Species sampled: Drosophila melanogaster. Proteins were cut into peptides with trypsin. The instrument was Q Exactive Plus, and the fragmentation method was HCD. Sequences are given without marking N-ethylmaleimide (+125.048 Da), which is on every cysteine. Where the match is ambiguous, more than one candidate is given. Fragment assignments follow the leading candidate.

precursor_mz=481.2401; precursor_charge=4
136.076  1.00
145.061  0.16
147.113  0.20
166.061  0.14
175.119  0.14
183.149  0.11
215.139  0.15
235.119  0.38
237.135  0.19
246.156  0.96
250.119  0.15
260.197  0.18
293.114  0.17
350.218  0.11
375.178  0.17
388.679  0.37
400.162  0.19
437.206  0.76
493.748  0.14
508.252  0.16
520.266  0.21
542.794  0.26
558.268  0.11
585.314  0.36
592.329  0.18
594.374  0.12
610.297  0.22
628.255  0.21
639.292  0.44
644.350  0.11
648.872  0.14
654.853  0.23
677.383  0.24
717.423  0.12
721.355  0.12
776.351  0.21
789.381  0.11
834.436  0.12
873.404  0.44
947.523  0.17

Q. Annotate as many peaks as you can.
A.
y1 +R 175.119
y2 +A 246.156
y4 +FD 508.252
y5 +M 639.292
y6 +H 776.351
y6²⁺ 388.679
y7 +P 873.404
y7²⁺ 437.206
y8²⁺ +I 493.748
y9²⁺ +E 558.268
b5 644.350
a2 250.119
int PH 235.119
int YE 293.114
int PHMFD 628.255
imm Y 136.076

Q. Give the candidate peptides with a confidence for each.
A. NYRPLYEIPHMFDAR (almost certain, 99%)

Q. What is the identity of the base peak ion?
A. The ion observed at m/z 136.076 is imm Y. It represents the immonium ion of tyrosine.

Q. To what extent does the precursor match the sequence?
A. theoretical_mz=481.2399; error=+0.4 ppm.